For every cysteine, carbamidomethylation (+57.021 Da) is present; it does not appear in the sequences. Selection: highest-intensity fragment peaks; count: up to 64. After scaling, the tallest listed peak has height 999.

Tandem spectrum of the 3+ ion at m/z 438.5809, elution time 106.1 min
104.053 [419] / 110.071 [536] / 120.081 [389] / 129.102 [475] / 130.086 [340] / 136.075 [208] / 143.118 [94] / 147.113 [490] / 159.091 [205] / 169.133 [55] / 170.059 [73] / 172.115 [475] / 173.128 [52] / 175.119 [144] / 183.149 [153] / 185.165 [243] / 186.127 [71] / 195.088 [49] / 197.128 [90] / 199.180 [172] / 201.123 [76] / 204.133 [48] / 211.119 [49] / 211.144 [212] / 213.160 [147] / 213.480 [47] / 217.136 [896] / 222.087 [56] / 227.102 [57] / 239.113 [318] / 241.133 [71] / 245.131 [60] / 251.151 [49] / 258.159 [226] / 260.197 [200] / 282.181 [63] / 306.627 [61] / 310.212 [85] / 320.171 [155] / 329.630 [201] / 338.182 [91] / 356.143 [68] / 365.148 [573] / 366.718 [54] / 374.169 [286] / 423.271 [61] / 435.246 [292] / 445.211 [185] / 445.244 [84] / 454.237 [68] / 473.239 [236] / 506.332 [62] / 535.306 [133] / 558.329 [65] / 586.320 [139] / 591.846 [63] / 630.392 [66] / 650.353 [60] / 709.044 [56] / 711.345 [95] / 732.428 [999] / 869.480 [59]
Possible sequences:
#1 MLVTHPEFVLK	0.99
Elemental formula: C62H100N14O15S
Mass error: -0.3 ppm
Backbone bonds with an ion: 7 of 10
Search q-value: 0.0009
Observed mass: 1312.721 Da
Identified fragments: 732.428 [y6]; 217.136 [a2]; 110.071 [Imm-H]; 147.113 [y1]; 129.102 [y1-H2O]; 104.053 [Imm-M]; 120.081 [Imm-F]; 130.086 [y1-NH3]; 239.113 [internal TH]; 435.246 [y7++]; 374.169 [internal PEF]; 185.165 [internal LV-CO]; 473.239 [internal PEFV]; 260.197 [y2]; 320.171 [internal VTH-H2O]; 213.160 [internal LV]; 586.320 [internal PEFVL]; 535.306 [y9++]; 338.182 [internal VTH]; 445.244 [b4]; 201.123 [internal VT]; 591.846 [y10++]; 506.332 [y4]; 245.131 [b2]; 869.480 [y7]; 227.102 [internal PE]; 366.718 [y6++]; 173.128 [internal VT-CO]; 211.119 [internal TH-CO]

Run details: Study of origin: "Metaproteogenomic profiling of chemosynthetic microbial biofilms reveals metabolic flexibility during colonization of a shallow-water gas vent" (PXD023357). The sample: organism: microbial mat metagenome (Epsilon- and Gammaproteobacteria); material: filamentous microbial biofilm; setting: shallow-water marine gas vent, about 3 m depth; extract: total protein, Laemmli buffer and urea, in-gel trypsin digest; method: label-free nanoLC-MS/MS, C18, Q Exactive HF, data-dependent acquisition. Protein cleavage by trypsin.